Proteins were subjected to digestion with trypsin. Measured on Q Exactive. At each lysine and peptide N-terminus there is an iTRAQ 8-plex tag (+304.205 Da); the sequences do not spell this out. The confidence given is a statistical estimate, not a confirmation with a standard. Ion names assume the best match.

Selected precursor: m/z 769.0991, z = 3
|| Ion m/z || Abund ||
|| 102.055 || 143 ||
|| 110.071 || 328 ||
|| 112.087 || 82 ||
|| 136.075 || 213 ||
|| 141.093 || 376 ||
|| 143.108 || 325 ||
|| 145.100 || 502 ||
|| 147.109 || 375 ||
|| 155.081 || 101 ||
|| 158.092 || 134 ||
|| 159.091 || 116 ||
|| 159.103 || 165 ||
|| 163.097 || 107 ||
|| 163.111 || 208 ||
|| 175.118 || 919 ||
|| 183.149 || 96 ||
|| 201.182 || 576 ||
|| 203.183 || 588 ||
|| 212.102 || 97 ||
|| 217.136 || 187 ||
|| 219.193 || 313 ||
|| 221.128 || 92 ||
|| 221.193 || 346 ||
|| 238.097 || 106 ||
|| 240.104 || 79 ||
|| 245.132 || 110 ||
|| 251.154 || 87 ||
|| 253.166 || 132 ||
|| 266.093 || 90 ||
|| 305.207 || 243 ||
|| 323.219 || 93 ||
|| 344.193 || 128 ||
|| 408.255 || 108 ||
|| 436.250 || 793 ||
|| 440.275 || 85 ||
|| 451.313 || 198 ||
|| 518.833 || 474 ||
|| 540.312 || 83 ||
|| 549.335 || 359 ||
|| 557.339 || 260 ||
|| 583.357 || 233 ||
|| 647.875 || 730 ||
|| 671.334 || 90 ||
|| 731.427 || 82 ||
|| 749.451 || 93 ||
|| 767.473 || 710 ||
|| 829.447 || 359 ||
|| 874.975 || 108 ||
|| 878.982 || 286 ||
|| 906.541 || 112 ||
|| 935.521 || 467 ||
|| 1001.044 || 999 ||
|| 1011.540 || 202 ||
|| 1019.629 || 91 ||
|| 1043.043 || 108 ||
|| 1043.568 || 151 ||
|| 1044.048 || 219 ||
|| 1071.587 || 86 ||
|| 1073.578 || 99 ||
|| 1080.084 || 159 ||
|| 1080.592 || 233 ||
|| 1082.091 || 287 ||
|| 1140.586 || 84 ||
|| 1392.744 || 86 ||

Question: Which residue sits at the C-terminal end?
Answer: Arginine, R.

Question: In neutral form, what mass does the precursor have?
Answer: 2304.275 Da, i.e. (m/z − 1.00728) × 3.

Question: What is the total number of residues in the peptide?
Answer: 17 residues.

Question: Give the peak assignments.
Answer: 175.118: y1, 557.339: y5, 767.473: y7, 518.833: y9 2+, 583.357: y10 2+, 647.875: y11 2+, 829.447: y14 2+, 878.982: y15 2+, 935.521: y16 2+, 436.250: b1, 549.335: b2, 749.451: b4, 1011.540: b6, 1140.586: b7, 874.975: b12 2+, 158.092: y1-NH3, 344.193: y3-NH3, 540.312: y5-NH3, 906.541: y8-NH3, 1019.629: y9-NH3, 1392.744: y12-NH3, 408.255: a1, 102.055: imm. E, 112.087: imm. R-NH3

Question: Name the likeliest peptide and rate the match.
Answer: MLVTFDEELRPLPVSVR [high, 99%]

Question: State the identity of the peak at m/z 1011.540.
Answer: What appears at m/z 1011.540 is b6, namely the first 6 residues (MLVTFD), charge 1+.

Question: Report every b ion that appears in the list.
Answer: b1, b2, b4, b6, b7 and b12.

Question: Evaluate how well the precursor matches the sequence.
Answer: We calculate m/z 769.1012, so the error is -2.8 ppm.